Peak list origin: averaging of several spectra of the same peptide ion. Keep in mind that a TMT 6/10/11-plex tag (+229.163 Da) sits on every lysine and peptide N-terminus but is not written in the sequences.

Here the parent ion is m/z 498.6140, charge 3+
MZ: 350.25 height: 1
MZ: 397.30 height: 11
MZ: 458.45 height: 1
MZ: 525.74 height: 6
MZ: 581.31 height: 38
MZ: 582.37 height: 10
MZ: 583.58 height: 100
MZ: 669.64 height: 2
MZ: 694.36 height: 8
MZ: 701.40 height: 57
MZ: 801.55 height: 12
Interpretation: GVVTDVIHDPGR
Est. probability: 90%
Molecular formula: C62[13C]4H109N18[15N]O20; Monoisotopic mass: 1492.8201 Da; Bond coverage: 5 of 11; Order not shown by the fragments: G1-D5, P10-R12
Annotation:
m/z 581.31: y5
m/z 694.36: y6 +I
m/z 397.30: y7++ +V
m/z 701.40: b5
m/z 525.74: b8++ +VIH
m/z 583.58: b9++ +D
m/z 582.37: y5 isotope

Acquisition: The sample originates from Zea mays. How were the ions fragmented? By CID. Expect fragment mass errors of up to 0.5 m/z.